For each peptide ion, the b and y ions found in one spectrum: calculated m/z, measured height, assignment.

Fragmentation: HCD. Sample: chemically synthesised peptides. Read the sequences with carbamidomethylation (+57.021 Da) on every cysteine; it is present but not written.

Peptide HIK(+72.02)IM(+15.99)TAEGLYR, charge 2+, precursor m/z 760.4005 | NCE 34
	{175.119, 61.3} [y1]
	{251.150, 31.3} [b2]
	{338.182, 66.8} [y2]
	{451.266, 23.3} [y3]
	{508.288, 10.7} [y4]
	{637.330, 100.0} [y5]

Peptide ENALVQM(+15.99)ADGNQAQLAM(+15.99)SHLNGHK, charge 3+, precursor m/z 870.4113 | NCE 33
	{147.113, 11.6} [y1]
	{244.093, 45.3} [b2]
	{284.172, 3.8} [y2]
	{315.130, 100.0} [b3]
	{341.193, 29.1} [y3]
	{428.214, 30.2} [b4]
	{527.282, 5.0} [b5]
	{655.341, 4.6} [b6]
	{873.413, 6.9} [b8]

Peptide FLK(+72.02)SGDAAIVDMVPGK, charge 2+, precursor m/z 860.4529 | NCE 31
	{147.113, 10.6} [y1]
	{204.134, 15.3} [y2]
	{261.160, 10.4} [b2]
	{301.187, 100.0} [y3]
	{400.255, 9.9} [y4]
	{431.719, 0.3} [b8²⁺]
	{461.276, 25.5} [b3]
	{488.261, 2.5} [b9²⁺]
	{531.296, 7.4} [y5]
	{548.308, 2.1} [b4]
	{558.292, 1.2} [y11²⁺]
	{595.309, 0.3} [b11²⁺]
	{605.329, 0.4} [b5]
	{646.323, 5.1} [y6]
	{745.391, 5.4} [y7]
	{791.393, 1.8} [b7]
	{858.475, 2.0} [y8]
	{862.430, 8.4} [b8]
	{929.512, 5.5} [y9]
	{975.515, 1.2} [b9]
	{1000.550, 2.1} [y10]
	{1115.577, 0.6} [y11]
	{1172.598, 4.0} [y12]
	{1189.610, 0.4} [b11]
	{1259.630, 5.2} [y13]
	{1419.719, 0.4} [b13]
	{1459.746, 0.9} [y14]

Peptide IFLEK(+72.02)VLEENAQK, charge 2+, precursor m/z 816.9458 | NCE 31
	{147.113, 27.2} [y1]
	{261.160, 95.6} [b2]
	{346.208, 7.6} [y3]
	{374.244, 11.5} [b3]
	{460.251, 28.3} [y4]
	{503.286, 10.4} [b4]
	{565.806, 5.3} [y9²⁺]
	{589.294, 29.4} [y5]
	{686.870, 3.3} [y11²⁺]
	{718.337, 28.6} [y6]
	{802.471, 6.9} [b6]
	{831.421, 100.0} [y7]
	{930.489, 75.1} [y8]
	{1130.605, 13.6} [y9]
	{1173.640, 3.9} [b9]
	{1259.648, 40.7} [y10]
	{1358.720, 2.3} [b11]
	{1372.732, 23.2} [y11]
	{1519.800, 2.9} [y12]

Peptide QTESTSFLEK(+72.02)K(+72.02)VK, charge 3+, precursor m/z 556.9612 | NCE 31
	{147.113, 64.5} [y1]
	{230.114, 9.5} [b2]
	{246.181, 19.9} [y2]
	{323.710, 8.1} [y4²⁺]
	{359.156, 7.5} [b3]
	{388.232, 15.0} [y5²⁺]
	{444.774, 16.3} [y6²⁺]
	{446.188, 8.8} [b4]
	{446.297, 45.7} [y3]
	{518.308, 4.0} [y7²⁺]
	{547.236, 3.4} [b5]
	{561.824, 1.4} [y8²⁺]
	{612.293, 0.3} [b10²⁺]
	{612.348, 1.3} [y9²⁺]
	{634.268, 10.6} [b6]
	{646.413, 58.4} [y4]
	{761.885, 1.1} [b12²⁺]
	{775.456, 100.0} [y5]
	{781.336, 3.8} [b7]
	{888.540, 53.5} [y6]
	{894.420, 1.9} [b8]
	{1023.463, 1.8} [b9]
	{1035.609, 6.6} [y7]
	{1122.641, 3.8} [y8]
	{1223.579, 2.6} [b10]
	{1310.720, 0.6} [y10]

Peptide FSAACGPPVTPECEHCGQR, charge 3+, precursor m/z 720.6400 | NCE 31
	{175.119, 48.2} [y1]
	{235.108, 14.9} [b2]
	{303.178, 1.1} [y2]
	{306.145, 46.0} [b3]
	{329.148, 17.2} [y5²⁺]
	{377.182, 15.1} [b4]
	{473.685, 9.7} [y7²⁺]
	{520.230, 12.2} [y4]
	{537.213, 4.8} [b5]
	{586.732, 28.1} [y9²⁺]
	{594.234, 12.5} [b6]
	{637.256, 33.0} [y10²⁺]
	{657.289, 27.5} [y5]
	{686.790, 3.7} [y11²⁺]
	{735.317, 11.9} [y12²⁺]
	{783.843, 100.0} [y13²⁺]
	{786.331, 12.9} [y6]
	{812.354, 69.3} [y14²⁺]
	{892.369, 32.5} [y15²⁺]
	{946.362, 3.2} [y7]
	{988.456, 2.0} [b10]
	{1075.404, 1.4} [y8]
	{1172.457, 3.6} [y9]
	{1273.505, 3.2} [y10]

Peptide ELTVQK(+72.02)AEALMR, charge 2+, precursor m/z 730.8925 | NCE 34
	{175.119, 41.2} [y1]
	{243.134, 22.2} [b2]
	{306.159, 6.7} [y2]
	{344.182, 13.1} [b3]
	{419.243, 9.7} [y3]
	{486.256, 4.1} [b8²⁺]
	{490.281, 22.6} [y4]
	{619.323, 27.2} [y5]
	{690.360, 57.8} [y6]
	{890.476, 70.8} [y7]
	{1018.535, 100.0} [y8]
	{1117.603, 32.6} [y9]
	{1218.651, 37.9} [y10]

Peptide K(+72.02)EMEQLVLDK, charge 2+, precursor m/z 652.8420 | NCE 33
	{147.113, 69.7} [y1]
	{262.140, 61.1} [y2]
	{330.166, 100.0} [b2]
	{375.224, 51.1} [y3]
	{461.206, 19.8} [b3]
	{474.292, 26.9} [y4]
	{587.376, 17.1} [y5]
	{590.249, 8.1} [b4]
	{715.435, 12.2} [y6]
	{718.308, 10.7} [b5]
	{831.392, 8.0} [b6]
	{844.477, 38.4} [y7]
	{975.518, 75.8} [y8]
	{1104.561, 30.7} [y9]

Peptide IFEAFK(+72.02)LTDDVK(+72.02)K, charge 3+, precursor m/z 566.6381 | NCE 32
	{147.113, 28.1} [y1]
	{261.160, 53.0} [b2]
	{347.229, 32.1} [y2]
	{389.203, 6.9} [y6²⁺]
	{390.202, 70.6} [b3]
	{446.297, 20.8} [y3]
	{461.239, 35.9} [b4]
	{545.803, 2.5} [y8²⁺]
	{561.324, 64.6} [y4]
	{608.308, 43.8} [b5]
	{676.343, 51.7} [b11²⁺]
	{676.351, 51.7} [y5]
	{777.399, 100.0} [y6]
	{808.424, 29.1} [b6]
	{890.483, 58.3} [y7]
	{921.508, 4.3} [b7]
	{1090.599, 6.3} [y8]
	{1308.705, 13.0} [y10]